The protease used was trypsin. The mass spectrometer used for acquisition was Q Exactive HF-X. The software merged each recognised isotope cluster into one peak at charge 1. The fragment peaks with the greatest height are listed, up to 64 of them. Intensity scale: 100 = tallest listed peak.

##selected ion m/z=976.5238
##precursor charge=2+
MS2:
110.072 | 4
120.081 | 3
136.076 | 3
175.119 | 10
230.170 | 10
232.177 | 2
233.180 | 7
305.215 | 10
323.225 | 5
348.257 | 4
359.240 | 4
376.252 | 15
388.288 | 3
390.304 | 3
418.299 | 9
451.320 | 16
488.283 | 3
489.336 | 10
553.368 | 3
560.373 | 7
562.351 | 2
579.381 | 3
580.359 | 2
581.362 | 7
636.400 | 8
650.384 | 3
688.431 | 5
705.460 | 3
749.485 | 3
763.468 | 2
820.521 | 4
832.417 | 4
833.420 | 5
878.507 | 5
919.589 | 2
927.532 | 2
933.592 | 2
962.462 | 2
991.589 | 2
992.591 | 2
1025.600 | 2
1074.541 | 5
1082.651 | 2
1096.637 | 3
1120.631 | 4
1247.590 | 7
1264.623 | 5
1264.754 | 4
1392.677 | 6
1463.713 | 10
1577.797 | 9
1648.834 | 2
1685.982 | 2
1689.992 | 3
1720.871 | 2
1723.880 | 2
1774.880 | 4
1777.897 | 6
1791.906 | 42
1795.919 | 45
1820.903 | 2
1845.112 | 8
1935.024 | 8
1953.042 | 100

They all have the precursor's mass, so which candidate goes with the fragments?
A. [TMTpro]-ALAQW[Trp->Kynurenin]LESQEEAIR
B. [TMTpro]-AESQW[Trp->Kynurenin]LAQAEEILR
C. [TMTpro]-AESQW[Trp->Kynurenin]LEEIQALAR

Select A ([TMTpro]-ALAQW[Trp->Kynurenin]LESQEEAIR).

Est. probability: 90%
Annotation: 376.25 = b1; 305.22 = intact tag; 1463.71 = y12; 489.34 = b2; 175.12 = y1; 560.37 = b3; 1247.59 = y10-NH3; 1392.68 = y11; 1264.62 = y10; 1074.54 = y9; 878.51 = b5; 688.43 = b4; 348.26 = a1; 832.42 = y7; 1120.63 = b7; 359.24 = y3; 488.28 = y4; 992.59 = b6 iso1; 991.59 = b6